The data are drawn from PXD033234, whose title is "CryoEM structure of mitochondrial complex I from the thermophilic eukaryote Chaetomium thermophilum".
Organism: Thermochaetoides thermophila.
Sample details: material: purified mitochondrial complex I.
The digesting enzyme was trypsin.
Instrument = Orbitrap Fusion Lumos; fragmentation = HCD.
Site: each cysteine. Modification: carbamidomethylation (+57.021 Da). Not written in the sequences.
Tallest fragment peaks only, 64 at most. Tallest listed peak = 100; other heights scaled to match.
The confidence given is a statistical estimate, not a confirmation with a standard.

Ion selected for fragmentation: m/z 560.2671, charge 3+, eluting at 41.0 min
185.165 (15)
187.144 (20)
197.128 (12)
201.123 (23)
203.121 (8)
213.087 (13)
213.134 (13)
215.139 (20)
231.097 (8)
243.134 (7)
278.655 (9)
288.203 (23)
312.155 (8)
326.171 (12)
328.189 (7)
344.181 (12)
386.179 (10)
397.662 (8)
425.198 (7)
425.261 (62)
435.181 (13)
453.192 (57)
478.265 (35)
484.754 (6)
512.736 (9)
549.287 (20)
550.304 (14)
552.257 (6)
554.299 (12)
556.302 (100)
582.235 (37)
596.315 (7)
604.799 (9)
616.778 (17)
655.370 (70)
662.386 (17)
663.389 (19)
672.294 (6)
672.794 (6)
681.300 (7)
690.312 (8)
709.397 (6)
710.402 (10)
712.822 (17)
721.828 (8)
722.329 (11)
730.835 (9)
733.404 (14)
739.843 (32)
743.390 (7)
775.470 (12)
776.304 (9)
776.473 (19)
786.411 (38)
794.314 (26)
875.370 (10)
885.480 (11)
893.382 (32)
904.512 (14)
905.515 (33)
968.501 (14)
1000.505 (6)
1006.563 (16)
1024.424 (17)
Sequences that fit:
#1 SIVEEPDVMVMHLR with an aluminium ion in place of three protons (+23.958 Da) (unlocalised) 0.90
Protein match: Dihydrolipoamide acetyltransferase component of pyruvate dehydrogenase complex (CTHT_0009610, G0S0D3) | Observed mass: 1677.779 Da
Peak annotations:
mz,ion
201.123,b(2)
213.087,internal PD
213.134,y(3)(2+)
278.655,y(4)(2+)
288.203,y(2)
312.155,internal PDV
328.189,y(5)(2+)
425.198,a(4)
425.261,y(3)
435.181,b(4)-H2O
453.192,b(4)
549.287,y(9)(2+)
556.302,y(4)
582.235,b(5)
604.799,y(10)-H2O(2+)
655.370,y(5)
681.300,y(11)-H2O(2+)
730.835,y(12)-H2O(2+)
739.843,y(12)(2+)
776.304,b(7)-H2O
786.411,y(6)
794.314,b(7)
875.370,b(8)-H2O
885.480,y(7)
893.382,b(8)
1000.505,y(8)
1024.424,b(9)